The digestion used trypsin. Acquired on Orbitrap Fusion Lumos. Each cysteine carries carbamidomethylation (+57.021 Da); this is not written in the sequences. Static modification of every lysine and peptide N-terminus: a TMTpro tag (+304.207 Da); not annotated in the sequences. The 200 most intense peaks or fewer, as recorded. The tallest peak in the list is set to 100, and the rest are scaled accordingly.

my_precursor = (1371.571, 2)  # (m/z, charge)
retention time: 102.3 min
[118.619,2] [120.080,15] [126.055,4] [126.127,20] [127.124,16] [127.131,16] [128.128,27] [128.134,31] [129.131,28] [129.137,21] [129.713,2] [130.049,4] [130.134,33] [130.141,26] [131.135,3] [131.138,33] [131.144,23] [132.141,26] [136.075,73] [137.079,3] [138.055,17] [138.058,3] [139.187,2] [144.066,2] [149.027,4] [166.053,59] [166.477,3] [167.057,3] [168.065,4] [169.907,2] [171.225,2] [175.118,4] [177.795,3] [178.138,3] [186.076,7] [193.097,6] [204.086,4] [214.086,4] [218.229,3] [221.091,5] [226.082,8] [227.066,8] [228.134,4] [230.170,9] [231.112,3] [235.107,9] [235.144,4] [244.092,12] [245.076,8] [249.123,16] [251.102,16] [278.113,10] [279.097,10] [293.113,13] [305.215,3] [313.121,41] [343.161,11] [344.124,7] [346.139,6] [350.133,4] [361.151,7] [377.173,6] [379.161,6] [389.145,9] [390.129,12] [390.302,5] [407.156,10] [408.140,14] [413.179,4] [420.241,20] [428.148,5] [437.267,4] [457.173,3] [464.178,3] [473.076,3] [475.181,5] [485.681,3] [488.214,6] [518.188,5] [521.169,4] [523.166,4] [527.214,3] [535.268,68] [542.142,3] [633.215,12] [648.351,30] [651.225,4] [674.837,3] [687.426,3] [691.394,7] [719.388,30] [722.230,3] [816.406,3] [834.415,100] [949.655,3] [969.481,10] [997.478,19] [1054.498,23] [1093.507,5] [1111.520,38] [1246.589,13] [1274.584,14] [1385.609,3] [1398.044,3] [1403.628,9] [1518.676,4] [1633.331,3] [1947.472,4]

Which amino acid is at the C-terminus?
Methionine, symbol M.

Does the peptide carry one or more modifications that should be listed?
Yes, specifically oxidation on M21.

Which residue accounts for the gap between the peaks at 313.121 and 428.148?
It works out to 115.027, which fits aspartate (D) (residue mass 115.027).

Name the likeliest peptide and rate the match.
DDLADYGGYEGGYVQDYEDFM[Oxidation] (99%)

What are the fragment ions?
166.053 y(1), 313.121 y(2), 428.148 y(3), 420.241 b(1), 535.268 b(2), 648.351 b(3), 719.388 b(4), 834.415 b(5), 997.478 b(6), 1054.498 b(7), 1111.520 b(8), 1274.584 b(9), 1403.628 b(10), 249.123 y(2)-64, 816.406 b(5)-18, 1093.507 b(8)-18, 1385.609 b(10)-18, 691.394 a(4), 969.481 a(6), 1246.589 a(9), 193.097 YG-28 internal, 221.091 YG internal, 227.066 ED-18 internal, 228.134 VQ internal, 244.092 QD internal, 245.076 ED internal, 251.102 DY-28 internal, 278.113 YGG internal, 279.097 DY internal, 293.113 YE internal, 343.161 VQD internal, 350.133 ADY internal, 390.129 DYE-18 internal, 407.156 QDY internal, 408.140 DYE internal, 523.166 DYED internal, 120.080 imm. F, 136.075 imm. Y, 305.215 whole tag, 126.127 reporter, 127.124 reporter, 127.131 reporter, 128.128 reporter, 128.134 reporter, 129.131 reporter, 129.137 reporter, 130.134 reporter, 130.141 reporter, 131.135 reporter, 131.138 reporter, 131.144 reporter, 132.141 reporter, 137.079 imm. Y iso1, 167.057 y(1) iso1

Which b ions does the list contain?
b1, b2, b3, b4, b5, b6, b7, b8, b9 and b10.

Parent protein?
Eukaryotic translation initiation factor 3 subunit J-A (Eif3j1, Q3UGC7), residues 241 to 261 (shared; other genes: 2).